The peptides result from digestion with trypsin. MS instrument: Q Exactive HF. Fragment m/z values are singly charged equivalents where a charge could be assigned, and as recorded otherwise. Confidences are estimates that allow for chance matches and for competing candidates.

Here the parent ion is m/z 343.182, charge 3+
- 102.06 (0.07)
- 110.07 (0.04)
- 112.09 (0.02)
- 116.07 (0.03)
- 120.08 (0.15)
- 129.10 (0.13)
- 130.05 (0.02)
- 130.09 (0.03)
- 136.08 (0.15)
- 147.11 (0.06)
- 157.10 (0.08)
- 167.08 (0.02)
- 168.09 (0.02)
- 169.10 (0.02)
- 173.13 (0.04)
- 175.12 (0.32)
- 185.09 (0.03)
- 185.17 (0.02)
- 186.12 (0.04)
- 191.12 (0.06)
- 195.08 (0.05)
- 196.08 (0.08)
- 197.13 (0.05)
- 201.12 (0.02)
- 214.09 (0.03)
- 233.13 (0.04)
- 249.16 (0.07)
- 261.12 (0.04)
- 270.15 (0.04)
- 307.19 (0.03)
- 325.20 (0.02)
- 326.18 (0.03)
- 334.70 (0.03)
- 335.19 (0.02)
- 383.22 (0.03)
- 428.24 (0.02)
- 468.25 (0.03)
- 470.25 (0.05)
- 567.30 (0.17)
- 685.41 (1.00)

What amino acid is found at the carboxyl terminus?
The residue is arginine (R).

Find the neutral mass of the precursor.
From (m/z − 1.00728) × 3 we get 1026.524 Da.

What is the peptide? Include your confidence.
SPYLPSAHR (near certain)

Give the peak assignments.
110.07 is imm. H | 112.09 is imm. R-NH3 | 136.08 is imm. Y | 157.10 is a2 | 167.08 is b2-H2O | 175.12 is y1 | 185.09 is b2 | 383.22 is y3 | 470.25 is y4 | 567.30 is y5